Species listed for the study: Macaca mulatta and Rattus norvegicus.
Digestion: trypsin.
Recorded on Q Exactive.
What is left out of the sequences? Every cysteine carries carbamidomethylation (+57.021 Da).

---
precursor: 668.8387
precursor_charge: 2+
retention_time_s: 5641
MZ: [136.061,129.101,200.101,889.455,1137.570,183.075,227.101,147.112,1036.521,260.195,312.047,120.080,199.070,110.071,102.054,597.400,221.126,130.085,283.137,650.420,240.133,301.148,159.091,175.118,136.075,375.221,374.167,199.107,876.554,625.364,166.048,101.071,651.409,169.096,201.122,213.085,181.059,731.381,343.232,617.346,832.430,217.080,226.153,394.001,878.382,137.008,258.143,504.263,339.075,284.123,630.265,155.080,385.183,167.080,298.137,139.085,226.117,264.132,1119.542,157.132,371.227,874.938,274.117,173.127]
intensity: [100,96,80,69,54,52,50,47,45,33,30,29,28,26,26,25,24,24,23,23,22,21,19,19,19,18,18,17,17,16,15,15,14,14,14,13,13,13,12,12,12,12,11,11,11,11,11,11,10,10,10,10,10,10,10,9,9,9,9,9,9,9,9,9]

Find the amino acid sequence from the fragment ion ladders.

In neutral form, the 2+ precursor at m/z 668.8387 has a mass of 1335.663 Da.

The y series goes from the C-terminus, and its starting value is water plus a proton (19.018):
y1 147.112: +128.094 = K
y2 260.195: +113.083 = L/I
y3 375.221: +115.026 = D
y4 504.263: +129.042 = E
y5 617.346: +113.083 = L/I
y6 731.381: +114.035 = N
y7 832.430: +101.049 = T
y8 889.455: +57.025 = G
y9 1036.521: +147.066 = F
y10 1137.570: +101.049 = T
How far from the last y ion to MH+? 199.10 = tentatively A + Q, order unknown

The b series is read from the N-terminus and starts from a proton (1.007):
b2 200.101: +199.094 = tentatively A + Q, order unknown
b3 301.148: +101.047 = T

Combined: <199.094>TFGTNLEDLK. These steps give only the mass of each gap. I and L are not distinguished.

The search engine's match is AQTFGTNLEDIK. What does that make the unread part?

The gap of 199.094 is AQ, calculated 199.096.
The peptide's calculated mass is 1335.667 Da.

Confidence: 99%
Explained peaks:
  147.112 y1 +K
  260.195 y2 +I
  375.221 y3 +D
  504.263 y4 +E
  617.346 y5 +L
  731.381 y6 +N
  832.430 y7 +T
  889.455 y8 +G
  1036.521 y9 +F
  1137.570 y10 +T
  200.101 b2 +AQ
  301.148 b3 +T
  129.101 y1-H2O
  130.085 y1-NH3
  183.075 b2-NH3
  283.137 b3-H2O
  284.123 b3-NH3
  101.071 imm Q
  102.054 imm E
  120.080 imm F